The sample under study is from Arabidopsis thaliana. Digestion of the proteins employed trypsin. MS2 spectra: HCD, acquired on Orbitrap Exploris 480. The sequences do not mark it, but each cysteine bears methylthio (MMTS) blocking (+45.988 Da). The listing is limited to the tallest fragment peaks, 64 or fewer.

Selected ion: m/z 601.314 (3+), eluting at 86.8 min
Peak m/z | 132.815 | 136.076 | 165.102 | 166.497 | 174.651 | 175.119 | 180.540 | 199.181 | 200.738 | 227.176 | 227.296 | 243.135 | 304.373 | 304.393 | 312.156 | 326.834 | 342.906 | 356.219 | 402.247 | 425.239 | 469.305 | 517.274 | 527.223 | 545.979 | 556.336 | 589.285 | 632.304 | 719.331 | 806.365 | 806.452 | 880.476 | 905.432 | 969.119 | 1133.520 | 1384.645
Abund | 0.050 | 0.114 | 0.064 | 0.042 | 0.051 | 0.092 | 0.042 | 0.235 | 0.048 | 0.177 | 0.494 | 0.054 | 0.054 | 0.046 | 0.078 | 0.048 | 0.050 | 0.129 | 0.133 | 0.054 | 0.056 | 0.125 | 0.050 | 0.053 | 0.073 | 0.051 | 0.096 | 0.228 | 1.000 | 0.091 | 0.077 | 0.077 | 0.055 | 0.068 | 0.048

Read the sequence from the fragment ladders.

For the precursor at m/z 601.314 in charge state 3+, the neutral mass is 1800.920 Da.

Starting from water plus a proton (19.018), the y series reads from the C-terminus:
y1 175.119: +156.101 = R
y3 402.247: +227.128 = possibly A + R, or L/I + N, or Q + V (order not shown)
y4 517.274: +115.027 = D
y5 632.304: +115.030 = D
y6 719.331: +87.027 = S
y7 806.365: +87.034 = S
y8 905.432: +99.067 = V
y10 1133.520: +228.088 = possibly M + P, or N + N (order not shown)
Taking the last y ion from MH+ leaves 668.41 = a gap, left open

b ladder, read from the N-terminal end, beginning with a proton (1.007):
b2 227.176: +226.169 = tentatively L/I + L/I
b3 356.219: +129.043 = E
b4 469.305: +113.086 = L/I
b5 556.336: +87.031 = S

From b 556.336, y 1133.520 and the neutral mass: 113.08 = L/I

Sequence with mass gaps: {226.169}ELSL{228.088}VSSDD{227.128}R. L = Leu or Ile.

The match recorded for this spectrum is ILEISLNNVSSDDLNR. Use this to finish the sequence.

226.169: IL, 226.168 by calculation
228.088: NN, 228.086 by calculation
227.128: LN, 227.127 by calculation
The whole peptide comes to 1800.922 Da, against 1800.920 measured.

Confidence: secure
Peak assignments: 175.119 (y1) | 199.181 (a2) | 227.176 (b2) | 243.135 (internal LE) | 356.219 (b3) | 402.247 (y3) | 469.305 (b4) | 517.274 (y4) | 556.336 (b5) | 632.304 (y5) | 719.331 (y6) | 806.365 (y7) | 880.476 (b8-NH3) | 905.432 (y8) | 1133.520 (y10)